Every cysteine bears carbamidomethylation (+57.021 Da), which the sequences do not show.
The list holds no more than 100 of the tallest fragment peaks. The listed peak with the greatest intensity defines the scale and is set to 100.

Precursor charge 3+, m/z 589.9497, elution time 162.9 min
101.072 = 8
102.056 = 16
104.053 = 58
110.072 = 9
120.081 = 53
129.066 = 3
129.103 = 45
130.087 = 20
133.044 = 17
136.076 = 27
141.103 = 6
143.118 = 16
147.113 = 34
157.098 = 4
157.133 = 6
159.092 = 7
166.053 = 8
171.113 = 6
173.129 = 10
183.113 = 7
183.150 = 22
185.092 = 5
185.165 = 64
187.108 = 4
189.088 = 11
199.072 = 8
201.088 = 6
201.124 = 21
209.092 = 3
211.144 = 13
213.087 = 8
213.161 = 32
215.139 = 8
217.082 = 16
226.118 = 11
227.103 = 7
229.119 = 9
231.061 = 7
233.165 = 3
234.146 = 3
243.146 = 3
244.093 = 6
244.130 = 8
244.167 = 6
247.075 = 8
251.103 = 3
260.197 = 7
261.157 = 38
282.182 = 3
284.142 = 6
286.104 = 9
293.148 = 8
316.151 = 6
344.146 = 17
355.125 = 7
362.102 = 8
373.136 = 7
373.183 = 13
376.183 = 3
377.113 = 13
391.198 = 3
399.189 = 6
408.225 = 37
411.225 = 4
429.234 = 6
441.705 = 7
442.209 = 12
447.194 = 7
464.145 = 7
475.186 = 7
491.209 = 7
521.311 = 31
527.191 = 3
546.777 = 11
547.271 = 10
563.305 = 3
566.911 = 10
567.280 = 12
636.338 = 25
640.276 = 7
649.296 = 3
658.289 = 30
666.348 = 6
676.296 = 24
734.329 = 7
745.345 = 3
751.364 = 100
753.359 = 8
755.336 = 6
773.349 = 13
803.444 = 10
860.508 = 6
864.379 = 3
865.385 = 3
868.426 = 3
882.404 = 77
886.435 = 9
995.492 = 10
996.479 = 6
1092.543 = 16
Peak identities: {"147.113": "y1 +K", "261.157": "y2 +N", "408.225": "y3 +F", "521.311": "y4 +I", "636.338": "y5 +D", "751.364": "y6 +N(deam)", "376.183": "y6^2", "882.404": "y7 +M", "441.705": "y7^2", "995.492": "y8 +L", "1092.543": "y9 +P", "546.777": "y9^2", "213.161": "b2 +VL", "429.234": "b4 +SE", "676.296": "b6 +CS", "773.349": "b7 +P", "886.435": "b8 +L", "129.103": "y1-H2O", "130.087": "y1-NH3", "243.146": "y2-H2O", "244.130": "y2-NH3", "391.198": "y3-NH3", "734.329": "y6-NH3", "865.385": "y7-NH3", "282.182": "b3-H2O", "411.225": "b4-H2O", "658.289": "b6-H2O", "755.336": "b7-H2O", "868.426": "b8-H2O", "185.165": "a2", "157.098": "int. SP-CO", "173.129": "int. LS-CO", "183.113": "int. LS-H2O", "183.150": "int. PL-CO", "185.092": "int. SP", "189.088": "int. SE-CO", "199.072": "int. SE-H2O", "201.124": "int. LS", "211.144": "int. PL", "217.082": "int. SE", "229.119": "int. DI", "231.061": "int. N(deam)D", "247.075": "int. MN(deam)", "344.146": "int. N(deam)DI", "362.102": "int. MN(deam)D", "377.113": "int. SEC", "464.145": "int. SECS", "475.186": "int. LMN(deam)D", "102.056": "immonium E", "104.053": "immonium M", "120.081": "immonium F", "133.044": "immonium C(cam)"}
Best hit: VLSECSPLMN(deam)DIFNK [high]
Mods: deamidation on N10
Elemental formula: C76H122N18O26S2
Monoisotopic mass: 1766.8219 Da
Share of listed intensity explained: 74%
Source protein: Coatomer subunit beta (COPB1, P53618)
Location: 619-633
Taxon: Homo sapiens
Observed mass: 1766.827 Da

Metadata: The sample under study is from Homo sapiens. Experimental condition: material: colorectal tissue, microdissected cells (FFPE); clinical group: adenoma. Protease: trypsin. Fragmentation by HCD.